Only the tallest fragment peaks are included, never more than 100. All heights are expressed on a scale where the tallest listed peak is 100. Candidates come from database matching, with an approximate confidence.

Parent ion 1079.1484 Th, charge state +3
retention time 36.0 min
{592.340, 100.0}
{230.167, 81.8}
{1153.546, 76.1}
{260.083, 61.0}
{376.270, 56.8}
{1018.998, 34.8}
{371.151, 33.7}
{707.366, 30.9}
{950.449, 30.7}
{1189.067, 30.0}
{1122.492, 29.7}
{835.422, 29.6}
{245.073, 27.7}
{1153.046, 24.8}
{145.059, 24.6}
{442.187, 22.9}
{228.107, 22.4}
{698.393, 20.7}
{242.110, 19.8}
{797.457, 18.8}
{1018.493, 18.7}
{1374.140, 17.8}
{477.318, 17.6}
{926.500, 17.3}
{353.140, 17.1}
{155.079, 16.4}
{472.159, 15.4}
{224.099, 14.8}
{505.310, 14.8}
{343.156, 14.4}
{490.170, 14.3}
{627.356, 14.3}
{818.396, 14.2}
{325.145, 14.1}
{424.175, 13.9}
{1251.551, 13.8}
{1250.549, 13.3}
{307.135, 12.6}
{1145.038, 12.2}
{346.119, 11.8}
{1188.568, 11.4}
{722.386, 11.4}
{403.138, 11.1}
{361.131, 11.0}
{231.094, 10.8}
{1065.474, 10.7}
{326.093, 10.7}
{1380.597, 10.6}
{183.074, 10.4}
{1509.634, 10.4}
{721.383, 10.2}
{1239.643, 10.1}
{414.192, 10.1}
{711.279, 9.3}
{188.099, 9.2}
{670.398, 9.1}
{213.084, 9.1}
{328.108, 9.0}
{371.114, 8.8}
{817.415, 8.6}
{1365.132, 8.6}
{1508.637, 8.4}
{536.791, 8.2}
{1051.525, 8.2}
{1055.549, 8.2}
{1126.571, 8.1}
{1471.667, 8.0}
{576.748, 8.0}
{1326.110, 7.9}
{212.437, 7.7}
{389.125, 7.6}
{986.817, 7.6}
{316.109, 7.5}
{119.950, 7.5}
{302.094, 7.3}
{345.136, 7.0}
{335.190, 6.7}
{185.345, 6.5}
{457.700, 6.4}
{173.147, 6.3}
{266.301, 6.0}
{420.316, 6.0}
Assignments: 376.270 -> y_1 +K(tmt), 505.310 -> y_2 +E, 592.340 -> y_3 +S, 707.366 -> y_4 +D, 835.422 -> y_5 +Q, 950.449 -> y_6 +D, 1065.474 -> y_7 +D, 1122.492 -> y_8 +G, 1250.549 -> y_9 +Q, 1508.637 -> y_11 +EE, 1018.493 -> y_14++ +K(tmt)AV, 1153.046 -> y_17++ +PGD, 1188.568 -> y_18++ +A, 145.059 -> b_2 +SG, 260.083 -> b_3 +D, 389.125 -> b_4 +E, 490.170 -> b_5 +T, 817.415 -> y_5-H2O, 818.396 -> y_5-NH3, 1365.132 -> y_22-NH3++, 371.114 -> b_4-H2O, 472.159 -> b_5-H2O, 361.131 -> a_4, 224.099 -> internal-PGS-H2O, 242.110 -> internal-PGS, 302.094 -> internal-GDE, 328.108 -> internal-DET-H2O, 343.156 -> internal-TPGS, 345.136 -> internal-GSEA, 346.119 -> internal-DET, 371.151 -> internal-PGSE, 403.138 -> internal-GDET, 442.187 -> internal-PGSEA, 627.356 -> internal-PGDK(tmt), 698.393 -> internal-PGDK(tmt)A, 797.457 -> internal-PGDK(tmt)AV, 230.167 -> cleaved tag, 1018.998 -> y_14++ iso1, 1189.067 -> y_18++ iso1, 1251.551 -> y_9 iso1, 1509.634 -> y_11 iso1
Proposed sequence: SGDETPGSEAPGDK(tmt)AVEEQGDDQDSEK(tmt)
P(correct): 99%
Modified residues: a TMT 6/10/11-plex tag on K14 and a TMT 6/10/11-plex tag on K27
Chemical formula: C125[13C]8H209N33[15N]2O58
Bonds covered: 17 of 26
Protein match: Heterogeneous nuclear ribonucleoprotein U-like protein 2 (Hnrnpul2, Q00PI9)
Protein's organism: Mus musculus
Precursor neutral mass: 3234.423 Da
Residues the ladder does not order: S1-G2, P6-E9, P11-D13, K14-V16

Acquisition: The sample comes from Mus musculus. Conditions of this sample: run type: fraction series; material: striatum; mixed conditions: vehicle + L-dopa and sitagliptin + L-dopa; fraction: fraction 01. Proteolysis was carried out with trypsin. Fragmentation by HCD; spectra measured on Orbitrap Exploris 240.